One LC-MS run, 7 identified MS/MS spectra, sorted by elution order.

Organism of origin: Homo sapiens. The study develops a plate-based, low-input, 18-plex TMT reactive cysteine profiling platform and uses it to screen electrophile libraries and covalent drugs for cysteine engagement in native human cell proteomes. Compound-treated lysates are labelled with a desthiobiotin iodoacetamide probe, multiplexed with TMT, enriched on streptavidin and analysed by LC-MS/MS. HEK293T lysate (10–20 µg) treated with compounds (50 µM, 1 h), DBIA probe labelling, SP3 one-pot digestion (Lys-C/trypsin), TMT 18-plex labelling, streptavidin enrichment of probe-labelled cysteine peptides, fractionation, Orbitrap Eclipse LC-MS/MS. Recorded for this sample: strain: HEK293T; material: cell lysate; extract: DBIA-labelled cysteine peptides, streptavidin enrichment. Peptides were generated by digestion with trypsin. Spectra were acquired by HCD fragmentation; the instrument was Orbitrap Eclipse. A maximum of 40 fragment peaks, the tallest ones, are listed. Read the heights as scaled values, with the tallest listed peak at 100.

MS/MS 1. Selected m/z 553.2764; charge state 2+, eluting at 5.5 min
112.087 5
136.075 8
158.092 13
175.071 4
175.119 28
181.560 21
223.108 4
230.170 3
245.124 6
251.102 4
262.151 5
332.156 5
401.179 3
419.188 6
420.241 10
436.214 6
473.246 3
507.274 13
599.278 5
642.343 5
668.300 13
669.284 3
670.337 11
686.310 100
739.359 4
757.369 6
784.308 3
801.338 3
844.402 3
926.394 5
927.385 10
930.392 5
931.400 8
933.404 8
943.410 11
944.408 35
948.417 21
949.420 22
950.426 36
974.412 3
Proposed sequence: [TMTpro]-DSYSSSR
How sure: 99%
Assignments: imm. R-NH3 = 112.09; imm. Y = 136.08; y1-NH3 = 158.09; internal SS = 175.07; y1 = 175.12; internal SY-CO = 223.11; y2-NH3 = 245.12; internal SY = 251.10; y2 = 262.15; y3-NH3 = 332.16; y4-NH3 = 419.19; b1 = 420.24; y4 = 436.21; b2 = 507.27; y5 = 599.28; a3 = 642.34; y6-H2O = 668.30; y6-NH3 = 669.28; b3 = 670.34; y6 = 686.31; b4-H2O = 739.36; b4 = 757.37; b5 = 844.40

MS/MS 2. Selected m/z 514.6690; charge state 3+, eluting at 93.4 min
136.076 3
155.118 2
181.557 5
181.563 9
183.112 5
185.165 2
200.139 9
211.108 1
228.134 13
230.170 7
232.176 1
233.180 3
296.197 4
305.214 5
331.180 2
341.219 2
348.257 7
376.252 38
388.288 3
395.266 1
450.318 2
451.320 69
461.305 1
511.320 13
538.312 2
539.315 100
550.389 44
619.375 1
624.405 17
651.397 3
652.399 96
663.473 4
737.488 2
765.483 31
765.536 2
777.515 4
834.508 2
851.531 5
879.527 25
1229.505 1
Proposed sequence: [TMTpro]-AYILNLVK[TMTpro]
How sure: 99%
Assignments: imm. Y = 136.08; internal LN-CO = 200.14; internal LN = 228.13; intact tag = 305.21; internal ILN = 341.22; a1 = 348.26; b1 = 376.25; y1 = 451.32; a2 = 511.32; b2 = 539.32; y2 = 550.39; a3 = 624.41; b3 = 652.40; y3 = 663.47; a4 = 737.49; b4 = 765.48; y4 = 777.52; a5 = 851.53; b5 = 879.53

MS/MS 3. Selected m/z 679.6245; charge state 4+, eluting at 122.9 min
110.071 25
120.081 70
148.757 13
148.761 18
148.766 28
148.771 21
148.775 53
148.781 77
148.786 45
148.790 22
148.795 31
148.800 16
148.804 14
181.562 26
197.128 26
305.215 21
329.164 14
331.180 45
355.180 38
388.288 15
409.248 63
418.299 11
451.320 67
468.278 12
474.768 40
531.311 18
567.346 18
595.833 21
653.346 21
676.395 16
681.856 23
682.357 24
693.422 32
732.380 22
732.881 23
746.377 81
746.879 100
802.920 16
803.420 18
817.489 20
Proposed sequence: [TMTpro]-YVLHMIEDGEIFASINQK[TMTpro]
How sure: 99%
Assignments: imm. H = 110.07; imm. F = 120.08; intact tag = 305.22; b4²⁺ = 409.25; y1 = 451.32; b1 = 468.28; b5²⁺ = 474.77; b6²⁺ = 531.31; b2 = 567.35; b7²⁺ = 595.83; b8²⁺ = 653.35; y3-NH3 = 676.40; b9²⁺ = 681.86; b9²⁺ isotope = 682.36; y3 = 693.42; b10²⁺ = 746.38; b10²⁺ isotope = 746.88; b11²⁺ = 802.92; b11²⁺ isotope = 803.42; b4 = 817.49

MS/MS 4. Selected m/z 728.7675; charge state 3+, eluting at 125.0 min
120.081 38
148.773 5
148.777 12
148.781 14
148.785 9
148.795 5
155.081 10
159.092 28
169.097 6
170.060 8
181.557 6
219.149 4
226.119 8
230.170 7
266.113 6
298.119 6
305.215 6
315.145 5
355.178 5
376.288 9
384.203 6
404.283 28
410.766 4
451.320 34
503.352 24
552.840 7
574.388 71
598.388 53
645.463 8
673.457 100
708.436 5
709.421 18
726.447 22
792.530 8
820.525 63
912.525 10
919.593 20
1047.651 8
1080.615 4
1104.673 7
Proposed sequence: [TMTpro]-VVAVFVQGPAWQFK[TMTpro]
How sure: 99%
Assignments: imm. F = 120.08; internal GP = 155.08; imm. W = 159.09; internal PA = 169.10; internal GPA = 226.12; intact tag = 305.22; internal WQ = 315.15; internal PAW = 355.18; a1 = 376.29; b1 = 404.28; y1 = 451.32; b2 = 503.35; b3 = 574.39; y2 = 598.39; a4 = 645.46; b4 = 673.46; y3-H2O = 708.44; y3-NH3 = 709.42; y3 = 726.45; a5 = 792.53; b5 = 820.53; y4 = 912.53; b6 = 919.59; b7 = 1047.65; y6 = 1080.62; b8 = 1104.67

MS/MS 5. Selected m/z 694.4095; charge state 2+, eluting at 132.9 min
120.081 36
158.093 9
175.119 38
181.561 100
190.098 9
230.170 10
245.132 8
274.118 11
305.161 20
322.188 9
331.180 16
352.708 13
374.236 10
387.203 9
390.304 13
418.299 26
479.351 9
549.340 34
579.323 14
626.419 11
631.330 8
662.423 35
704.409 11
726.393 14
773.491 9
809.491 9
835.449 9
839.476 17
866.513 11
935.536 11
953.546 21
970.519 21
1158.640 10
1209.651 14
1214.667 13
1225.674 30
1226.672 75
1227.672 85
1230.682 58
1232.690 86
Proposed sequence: [TMTpro]-LMLFGSIFR
How sure: 99%
Assignments: imm. F = 120.08; y1-NH3 = 158.09; y1 = 175.12; y2-NH3 = 305.16; y2 = 322.19; a1 = 390.30; b1 = 418.30; b2 = 549.34; y5 = 579.32; b3 = 662.42; y6 = 726.39; b4 = 809.49; y7 = 839.48; b5 = 866.51; b6-H2O = 935.54; b6 = 953.55; y8 = 970.52

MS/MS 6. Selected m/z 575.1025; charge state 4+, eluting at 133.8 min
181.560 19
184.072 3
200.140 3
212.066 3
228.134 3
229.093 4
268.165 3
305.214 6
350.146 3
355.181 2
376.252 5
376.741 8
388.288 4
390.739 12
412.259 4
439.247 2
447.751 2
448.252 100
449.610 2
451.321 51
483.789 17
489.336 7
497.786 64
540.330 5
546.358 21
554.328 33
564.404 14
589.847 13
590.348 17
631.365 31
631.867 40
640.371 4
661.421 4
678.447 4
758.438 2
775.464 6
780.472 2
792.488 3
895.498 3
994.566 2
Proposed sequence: [TMTpro]-AIGPHDVLATLLNNLK[TMTpro]
How sure: 99%
Assignments: internal LN-CO = 200.14; internal LN = 228.13; internal NN = 229.09; internal IGP = 268.17; intact tag = 305.21; internal PHD = 350.15; b1 = 376.25; b5²⁺ = 390.74; b6-H2O²⁺ = 439.25; b6²⁺ = 448.25; y1 = 451.32; b2 = 489.34; b7²⁺ = 497.79; b3 = 546.36; b8²⁺ = 554.33; y2 = 564.40; b9²⁺ = 589.85; b9²⁺ isotope = 590.35; b10-H2O²⁺ = 631.37; b10-H2O²⁺ isotope = 631.87; b10²⁺ = 640.37; y3-NH3 = 661.42; y3 = 678.45; y4-NH3 = 775.46; b5 = 780.47; y4 = 792.49; b6 = 895.50; b7 = 994.57

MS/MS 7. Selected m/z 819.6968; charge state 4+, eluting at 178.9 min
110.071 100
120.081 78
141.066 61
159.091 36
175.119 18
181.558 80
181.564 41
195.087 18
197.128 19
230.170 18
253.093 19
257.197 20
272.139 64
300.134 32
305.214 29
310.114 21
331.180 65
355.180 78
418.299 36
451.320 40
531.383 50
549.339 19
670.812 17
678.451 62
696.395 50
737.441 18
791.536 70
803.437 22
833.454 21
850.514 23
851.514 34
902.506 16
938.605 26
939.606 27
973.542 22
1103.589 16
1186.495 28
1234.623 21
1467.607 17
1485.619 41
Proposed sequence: [TMTpro]-LLFIFLLGHDIDFGHMEAVNLLSSNR
How sure: 90%
Assignments: imm. H = 110.07; imm. F = 120.08; y1 = 175.12; internal GH = 195.09; internal HD = 253.09; y2-NH3 = 272.14; intact tag = 305.21; internal GHD = 310.11; b1 = 418.30; b2 = 531.38; b3 = 678.45; b10²⁺ = 737.44; b4 = 791.54; y7 = 803.44; y8 = 902.51; b5 = 938.61; b5 isotope = 939.61; y9 = 973.54